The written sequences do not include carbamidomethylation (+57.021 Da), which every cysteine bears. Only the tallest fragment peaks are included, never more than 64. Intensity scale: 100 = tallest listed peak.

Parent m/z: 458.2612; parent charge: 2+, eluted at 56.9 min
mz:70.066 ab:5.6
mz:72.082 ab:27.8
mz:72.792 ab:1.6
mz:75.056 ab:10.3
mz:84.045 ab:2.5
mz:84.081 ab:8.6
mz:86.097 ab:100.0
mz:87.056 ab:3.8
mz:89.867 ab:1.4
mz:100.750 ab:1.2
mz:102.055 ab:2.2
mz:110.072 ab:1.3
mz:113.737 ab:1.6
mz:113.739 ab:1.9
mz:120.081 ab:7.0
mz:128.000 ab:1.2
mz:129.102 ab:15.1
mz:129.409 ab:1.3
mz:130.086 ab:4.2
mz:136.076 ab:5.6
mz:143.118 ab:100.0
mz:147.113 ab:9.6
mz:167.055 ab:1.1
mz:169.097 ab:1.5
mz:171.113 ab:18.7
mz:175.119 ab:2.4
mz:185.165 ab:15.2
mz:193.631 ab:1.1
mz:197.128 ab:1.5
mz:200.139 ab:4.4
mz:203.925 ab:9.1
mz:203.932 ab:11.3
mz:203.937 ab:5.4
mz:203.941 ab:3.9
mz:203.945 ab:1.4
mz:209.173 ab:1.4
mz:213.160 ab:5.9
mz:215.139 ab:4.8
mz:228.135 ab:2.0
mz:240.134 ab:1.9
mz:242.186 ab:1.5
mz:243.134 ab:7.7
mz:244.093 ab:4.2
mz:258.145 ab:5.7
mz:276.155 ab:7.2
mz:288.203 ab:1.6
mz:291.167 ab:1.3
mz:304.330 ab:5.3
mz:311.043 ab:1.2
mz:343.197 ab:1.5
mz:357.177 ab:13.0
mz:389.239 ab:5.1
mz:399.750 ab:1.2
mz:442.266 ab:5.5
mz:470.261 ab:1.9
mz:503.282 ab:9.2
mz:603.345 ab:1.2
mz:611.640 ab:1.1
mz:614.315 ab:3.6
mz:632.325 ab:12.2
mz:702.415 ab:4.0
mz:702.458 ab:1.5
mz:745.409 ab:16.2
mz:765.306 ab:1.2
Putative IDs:
#1 GILENIEK (very high, 99%)
Elemental formula: C40H70N10O14
Calculated monoisotopic mass: 914.5073 Da
Error: +0.6 ppm
Share of listed intensity explained: 69%
Precursor neutral mass: 914.508 Da
Peptide ends: one end was not made by the enzyme
Peak annotations: 86.097 immonium L/I, 143.118 a2, 171.113 b2, 745.409 y6, 129.102 y1-H2O, 357.177 int. LEN, 632.325 y5, 147.113 y1, 503.282 y4, 84.081 immonium K-NH3, 243.134 int. LE, 276.155 y2, 258.145 y2-H2O, 389.239 y3, 215.139 int. LE-CO, 200.139 int. NI-CO, 244.093 int. EN, 130.086 y1-NH3, 87.056 immonium N, 614.315 y5-H2O, 84.045 immonium E-H2O, 102.055 immonium E, 228.135 int. NI, 470.261 int. ILEN

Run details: The peptides result from digestion with trypsin. Acquisition instrument: Q Exactive.